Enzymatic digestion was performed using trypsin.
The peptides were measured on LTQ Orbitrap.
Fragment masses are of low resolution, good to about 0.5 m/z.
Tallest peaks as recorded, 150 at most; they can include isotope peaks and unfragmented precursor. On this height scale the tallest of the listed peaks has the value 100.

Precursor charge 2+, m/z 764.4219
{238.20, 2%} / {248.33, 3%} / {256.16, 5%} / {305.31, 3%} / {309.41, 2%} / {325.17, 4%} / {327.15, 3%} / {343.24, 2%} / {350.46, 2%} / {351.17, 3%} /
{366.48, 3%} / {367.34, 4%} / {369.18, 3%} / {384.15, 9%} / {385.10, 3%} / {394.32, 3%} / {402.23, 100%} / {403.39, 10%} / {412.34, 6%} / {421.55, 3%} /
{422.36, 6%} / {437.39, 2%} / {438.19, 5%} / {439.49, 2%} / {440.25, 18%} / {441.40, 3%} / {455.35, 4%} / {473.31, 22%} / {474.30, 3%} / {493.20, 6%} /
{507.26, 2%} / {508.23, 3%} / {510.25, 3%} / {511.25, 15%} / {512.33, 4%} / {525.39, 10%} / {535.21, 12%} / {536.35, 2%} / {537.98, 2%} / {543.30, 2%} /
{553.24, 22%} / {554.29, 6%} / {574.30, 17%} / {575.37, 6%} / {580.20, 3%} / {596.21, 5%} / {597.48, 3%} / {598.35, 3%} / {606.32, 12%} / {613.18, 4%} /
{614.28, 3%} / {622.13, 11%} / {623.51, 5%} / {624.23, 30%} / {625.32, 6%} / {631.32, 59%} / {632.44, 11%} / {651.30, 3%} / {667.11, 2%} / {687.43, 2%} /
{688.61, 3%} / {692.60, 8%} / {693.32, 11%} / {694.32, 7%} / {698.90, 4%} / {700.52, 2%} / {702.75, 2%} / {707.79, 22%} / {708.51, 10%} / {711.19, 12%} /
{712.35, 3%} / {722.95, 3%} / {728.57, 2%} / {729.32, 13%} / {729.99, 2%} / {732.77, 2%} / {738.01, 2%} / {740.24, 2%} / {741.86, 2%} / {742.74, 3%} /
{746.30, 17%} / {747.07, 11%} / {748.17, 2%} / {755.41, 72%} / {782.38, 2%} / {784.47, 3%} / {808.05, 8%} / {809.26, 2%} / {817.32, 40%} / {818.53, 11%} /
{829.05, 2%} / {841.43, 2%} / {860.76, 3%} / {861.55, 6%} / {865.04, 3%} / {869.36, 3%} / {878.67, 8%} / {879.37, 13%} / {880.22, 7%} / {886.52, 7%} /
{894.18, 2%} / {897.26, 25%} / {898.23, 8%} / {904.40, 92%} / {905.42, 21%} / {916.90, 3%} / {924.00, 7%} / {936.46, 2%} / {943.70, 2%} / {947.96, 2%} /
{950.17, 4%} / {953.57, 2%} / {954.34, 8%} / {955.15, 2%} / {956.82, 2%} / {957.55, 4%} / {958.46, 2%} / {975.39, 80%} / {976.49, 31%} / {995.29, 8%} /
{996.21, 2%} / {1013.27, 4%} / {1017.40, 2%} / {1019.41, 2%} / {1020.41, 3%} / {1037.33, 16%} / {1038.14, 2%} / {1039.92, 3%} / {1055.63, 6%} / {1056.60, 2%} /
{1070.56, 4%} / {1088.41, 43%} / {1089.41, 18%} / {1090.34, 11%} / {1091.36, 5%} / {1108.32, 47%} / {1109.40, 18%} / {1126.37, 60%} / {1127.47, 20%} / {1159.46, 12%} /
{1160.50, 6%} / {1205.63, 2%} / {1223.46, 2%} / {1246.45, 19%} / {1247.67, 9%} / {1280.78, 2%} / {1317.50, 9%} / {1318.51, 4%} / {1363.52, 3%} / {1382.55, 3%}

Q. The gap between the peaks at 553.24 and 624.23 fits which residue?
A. The step is 70.99; alanine (A) has residue mass 71.04 and matches it.

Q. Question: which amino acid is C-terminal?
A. Lysine [K].

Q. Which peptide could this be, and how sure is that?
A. LPASALASWGTAPGTK - 99%

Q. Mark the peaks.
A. {"351.17": "b4-H2O+", "369.18": "b4+", "384.15": "y4-H2O+", "402.23": "y4+", "403.39": "y4+ isotope", "440.25": "b5+", "441.40": "b5+ isotope", "473.31": "y5+", "474.30": "y5+ isotope", "525.39": "a6+", "535.21": "b6-H2O+", "536.35": "b6-H2O+ isotope", "553.24": "b6+", "554.29": "b6+ isotope", "574.30": "y6+", "575.37": "y6+ isotope", "596.21": "a7+", "606.32": "b7-H2O+", "624.23": "b7+", "625.32": "b7+ isotope", "631.32": "y7+", "632.44": "y7+ isotope", "693.32": "b8-H2O+", "707.79": "y15++", "711.19": "b8+", "712.35": "b8+ isotope", "755.41": "parent-H2O++", "817.32": "y8+", "879.37": "b9-H2O+", "880.22": "b9-H2O+ isotope", "897.26": "b9+", "898.23": "b9+ isotope", "904.40": "y9+", "905.42": "y9+ isotope", "936.46": "b10-H2O+", "954.34": "b10+", "955.15": "b10+ isotope", "975.39": "y10+", "976.49": "y10+ isotope", "1037.33": "b11-H2O+", "1038.14": "b11-H2O+ isotope", "1070.56": "y11-H2O+", "1088.41": "y11+", "1089.41": "y11+ isotope", "1126.37": "b12+", "1127.47": "b12+ isotope", "1159.46": "y12+", "1160.50": "y12+ isotope", "1205.63": "b13-H2O+", "1223.46": "b13+", "1246.45": "y13+", "1317.50": "y14+", "1318.51": "y14+ isotope", "1363.52": "b15-H2O+"}

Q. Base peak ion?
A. m/z 402.23, ion y4+, the last 4 residues (PGTK), charge 1+.

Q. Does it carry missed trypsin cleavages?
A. None.

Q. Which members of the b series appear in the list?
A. b4, b5, b6, b7, b8, b9, b10, b12 and b13.

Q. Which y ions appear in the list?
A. y4, y5, y6, y7, y8, y9, y10, y11, y12, y13, y14 and y15.